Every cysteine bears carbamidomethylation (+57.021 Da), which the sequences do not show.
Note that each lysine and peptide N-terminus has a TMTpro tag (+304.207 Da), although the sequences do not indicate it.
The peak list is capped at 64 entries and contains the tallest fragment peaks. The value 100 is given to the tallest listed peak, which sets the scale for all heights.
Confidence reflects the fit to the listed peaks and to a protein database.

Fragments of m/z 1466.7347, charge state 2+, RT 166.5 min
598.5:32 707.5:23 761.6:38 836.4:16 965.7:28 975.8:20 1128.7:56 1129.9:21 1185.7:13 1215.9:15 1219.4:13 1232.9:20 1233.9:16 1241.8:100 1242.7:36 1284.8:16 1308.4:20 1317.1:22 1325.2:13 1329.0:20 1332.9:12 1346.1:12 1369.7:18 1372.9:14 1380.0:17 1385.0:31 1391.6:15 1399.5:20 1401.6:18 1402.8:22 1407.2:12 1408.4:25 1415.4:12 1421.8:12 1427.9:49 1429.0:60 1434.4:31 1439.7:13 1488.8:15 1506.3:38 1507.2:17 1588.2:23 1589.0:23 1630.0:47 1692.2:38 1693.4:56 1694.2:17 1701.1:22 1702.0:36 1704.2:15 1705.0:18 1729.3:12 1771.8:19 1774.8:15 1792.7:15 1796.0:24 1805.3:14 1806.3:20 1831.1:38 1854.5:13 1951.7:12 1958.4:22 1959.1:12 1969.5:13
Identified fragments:
mz,ion
598.5,y2
761.6,y3
975.8,y5
1232.9,y7
1346.1,y8
1506.3,y9
1692.2,y10
1805.3,y11
707.5,b4
836.4,b5
965.7,b6
1128.7,b7
1241.8,b8
1427.9,b9
1701.1,b11
1215.9,y7-17
1329.0,y8-17
1129.9,b7+i
1233.9,y7+i
1242.7,b8+i
1507.2,y9+i
1806.3,y11+i
Hits:
- GETDEEYLWCIEQTLYFK | 99%
Elemental formula: C122[13C]14H200N24[15N]4O41S
Calculated mass: 2931.4498 Da
Error: +1.7 ppm
Bonds covered: 11 of 17
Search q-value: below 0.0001
Source protein: Adenosylhomocysteinase (AHCY, P23526)
Protein positions: 104-121
Residues the ladder does not order: G1-D4, E12-Q13, T14-L15, F17-K18

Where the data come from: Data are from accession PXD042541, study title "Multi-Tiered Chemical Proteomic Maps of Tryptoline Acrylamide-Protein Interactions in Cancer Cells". Sample origin: Homo sapiens. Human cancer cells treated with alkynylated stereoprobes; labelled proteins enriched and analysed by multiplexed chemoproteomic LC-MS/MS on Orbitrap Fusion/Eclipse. The proteins were cleaved with trypsin. MS/MS fragmentation: CID. The fragment scans are low resolution (about ±0.5 m/z).